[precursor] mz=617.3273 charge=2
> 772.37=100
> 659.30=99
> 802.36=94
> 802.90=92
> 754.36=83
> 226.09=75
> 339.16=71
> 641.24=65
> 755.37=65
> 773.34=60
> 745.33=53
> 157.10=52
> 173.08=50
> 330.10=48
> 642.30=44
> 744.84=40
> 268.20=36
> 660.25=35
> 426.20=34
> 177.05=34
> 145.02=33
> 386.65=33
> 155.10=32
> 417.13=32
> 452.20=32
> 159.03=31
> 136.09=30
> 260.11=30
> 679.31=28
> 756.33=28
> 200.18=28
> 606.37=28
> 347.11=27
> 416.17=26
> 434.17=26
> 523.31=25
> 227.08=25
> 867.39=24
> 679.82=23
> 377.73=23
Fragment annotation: 177.05 [y2] | 200.18 [b2] | 260.11 [y3-H2O] | 330.10 [b3-NH3] | 347.11 [b3] | 416.17 [b4-H2O] | 417.13 [b4-NH3] | 434.17 [b4] | 659.30 [b6] | 660.25 [b6 M+1] | 772.37 [b7] | 773.34 [b7 M+1] | 867.39 [b8-H2O]
Best hit: QAFSPQLLATAS
Conf.: high, 99%
Monoisotopic mass: 1232.6401 Da
Precursor error: -0.0 ppm
Explained intensity: 32%
Bonds covered: 6 of 11
Species: Trichodesmium erythraeum
Residues whose order the peaks leave open: Q1-A2, P5-Q6, L8-T10, A11-S12

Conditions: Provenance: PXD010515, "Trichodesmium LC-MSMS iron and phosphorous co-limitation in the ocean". The specimen is from Trichodesmium erythraeum IMS101. Experimental condition: strain: IMS101. Protease for the digest: trypsin. Analysis was carried out on Orbitrap Fusion. The fragment scans are low resolution (about ±0.5 m/z).